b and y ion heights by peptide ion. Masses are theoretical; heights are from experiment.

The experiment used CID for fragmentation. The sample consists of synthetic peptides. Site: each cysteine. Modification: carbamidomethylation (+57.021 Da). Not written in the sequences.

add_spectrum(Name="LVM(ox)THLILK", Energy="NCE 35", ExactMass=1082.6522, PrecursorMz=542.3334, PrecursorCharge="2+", peak_mz=[213.160, 243.686, 260.197, 312.216, 360.195, 373.281, 436.257, 461.243, 469.281, 486.365, 598.302, 623.424, 711.386, 724.472, 824.470, 871.507, 937.554, 970.575], RelativeIntensity=[194, 32, 194, 11, 108, 140, 1000, 32, 11, 699, 65, 204, 151, 462, 312, 764, 269, 21], assignment=["b2", "y4^2", "y2", "y5^2", "b3", "y3", "y7^2", "b4", "b8^2", "y4", "b5", "y5", "b6", "y6", "b7", "y7", "b8", "y8"])

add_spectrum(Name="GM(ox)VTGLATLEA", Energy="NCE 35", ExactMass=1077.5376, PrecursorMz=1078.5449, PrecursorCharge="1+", peak_mz=[575.286, 617.350, 646.323, 674.372, 747.371, 775.420, 860.455, 874.488, 989.497], RelativeIntensity=[111, 16, 222, 63, 222, 95, 952, 48, 1000], assignment=["b6", "y6", "b7", "y7", "b8", "y8", "b9", "y9", "b10"])

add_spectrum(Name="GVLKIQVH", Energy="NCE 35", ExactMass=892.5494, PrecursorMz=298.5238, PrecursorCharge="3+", peak_mz=[157.097, 255.145, 312.695, 369.237], RelativeIntensity=[80, 50, 20, 1000], assignment=["b2", "y2", "y5^2", "y6^2"])

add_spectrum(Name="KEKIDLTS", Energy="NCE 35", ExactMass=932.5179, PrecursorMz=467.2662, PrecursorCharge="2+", peak_mz=[207.098, 258.145, 307.679, 320.182, 364.221, 386.240, 403.219, 414.745, 435.209, 499.324, 548.293, 614.351, 676.388, 727.435, 805.430, 828.483], RelativeIntensity=[386, 71, 29, 71, 86, 100, 57, 1000, 157, 157, 43, 414, 243, 671, 743, 171], assignment=["y2", "b2", "b5^2", "y3", "b6^2", "b3", "y7^2", "b7^2", "y4", "b4", "y5", "b5", "y6", "b6", "y7", "b7"])

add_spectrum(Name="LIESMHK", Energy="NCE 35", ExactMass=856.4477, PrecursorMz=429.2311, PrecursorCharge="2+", peak_mz=[147.113, 227.175, 284.172, 316.147, 356.218, 372.689, 415.212, 502.244, 574.291, 631.287, 711.349, 744.371], RelativeIntensity=[20, 220, 30, 30, 30, 100, 20, 140, 50, 1000, 50, 70], assignment=["y1", "b2", "y2", "y5^2", "b3", "y6^2", "y3", "y4", "b5", "y5", "b6", "y6"])

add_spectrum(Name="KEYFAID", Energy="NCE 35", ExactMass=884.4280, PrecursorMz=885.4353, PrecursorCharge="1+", peak_mz=[258.145, 421.208, 568.277, 628.298, 639.314, 752.398, 757.340], RelativeIntensity=[20, 40, 80, 30, 240, 1000, 10], assignment=["b2", "b3", "b4", "y5", "b5", "b6", "y6"])

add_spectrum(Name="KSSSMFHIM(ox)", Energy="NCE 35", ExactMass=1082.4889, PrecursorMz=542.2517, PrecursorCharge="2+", peak_mz=[166.053, 216.134, 261.123, 279.137, 303.166, 334.657, 390.198, 391.172, 403.187, 416.196, 434.688, 459.729, 478.204, 521.239, 563.265, 668.307, 694.305, 781.337, 805.366, 868.369, 918.450, 955.401], RelativeIntensity=[210, 60, 10, 270, 10, 10, 20, 30, 370, 220, 30, 230, 110, 70, 140, 140, 90, 90, 460, 330, 360, 1000], assignment=["y1", "b2", "b5^2", "y2", "b3", "b6^2", "b4", "y6^2", "b7^2", "y3", "y7^2", "b8^2", "y8^2", "b5", "y4", "b6", "y5", "y6", "b7", "y7", "b8", "y8"])

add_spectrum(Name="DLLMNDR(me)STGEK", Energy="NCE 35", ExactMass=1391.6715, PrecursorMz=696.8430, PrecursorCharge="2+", peak_mz=[229.118, 276.155, 333.177, 342.202, 346.190, 403.704, 434.225, 436.718, 460.725, 473.243, 480.234, 521.257, 526.245, 530.758, 559.269, 582.788, 587.286, 623.790, 639.330, 691.373, 702.313, 806.400, 872.429, 920.443, 959.461, 1051.484, 1060.509, 1117.531, 1164.568, 1246.573], RelativeIntensity=[140, 60, 200, 160, 30, 10, 50, 60, 50, 170, 30, 70, 320, 20, 60, 740, 60, 120, 1000, 190, 20, 100, 100, 360, 60, 470, 140, 120, 70, 350], assignment=["b2", "y2", "y3", "b3", "y6^2", "y7^2", "y4", "b7^2", "y8^2", "b4", "b8^2", "y5", "y9^2", "b9^2", "b10^2", "y10^2", "b5", "b11^2", "y11^2", "y6", "b6", "y7", "b7", "y8", "b8", "y9", "b9", "b10", "y10", "b11"])

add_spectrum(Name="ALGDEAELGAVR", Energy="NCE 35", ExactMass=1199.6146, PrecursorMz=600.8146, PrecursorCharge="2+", peak_mz=[175.119, 185.128, 242.150, 274.187, 345.224, 357.177, 402.246, 422.730, 486.219, 508.754, 515.330, 557.257, 565.296, 644.373, 686.299, 715.410, 799.383, 844.452, 856.405, 927.442, 959.479, 1016.501, 1026.510], RelativeIntensity=[50, 100, 40, 170, 190, 160, 840, 20, 170, 160, 510, 180, 130, 510, 250, 520, 390, 370, 120, 160, 130, 1000, 180], assignment=["y1", "b2", "b3", "y2", "y3", "b4", "y4", "y8^2", "b5", "y10^2", "y5", "b6", "y11^2", "y6", "b7", "y7", "b8", "y8", "b9", "b10", "y9", "y10", "b11"])

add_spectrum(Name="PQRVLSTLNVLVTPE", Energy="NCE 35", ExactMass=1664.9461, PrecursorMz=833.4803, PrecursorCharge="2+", peak_mz=[245.113, 346.161, 382.220, 445.229, 481.288, 505.293, 554.827, 558.313, 594.372, 611.369, 657.382, 660.904, 681.404, 711.427, 759.954, 771.425, 782.452, 784.954, 884.509, 895.536, 985.556, 1009.579, 1072.589, 1108.647, 1221.731, 1320.800, 1421.848], RelativeIntensity=[190, 380, 90, 40, 70, 80, 310, 140, 170, 330, 20, 420, 90, 920, 160, 50, 70, 30, 20, 120, 10, 90, 20, 480, 270, 1000, 760], assignment=["y2", "y3", "b3", "y4", "b4", "b9^2", "b10^2", "y5", "b5", "b11^2", "y6", "b12^2", "b6", "b13^2", "b14^2", "y7", "b7", "y14^2", "y8", "b8", "y9", "b9", "y10", "b10", "b11", "b12", "b13"])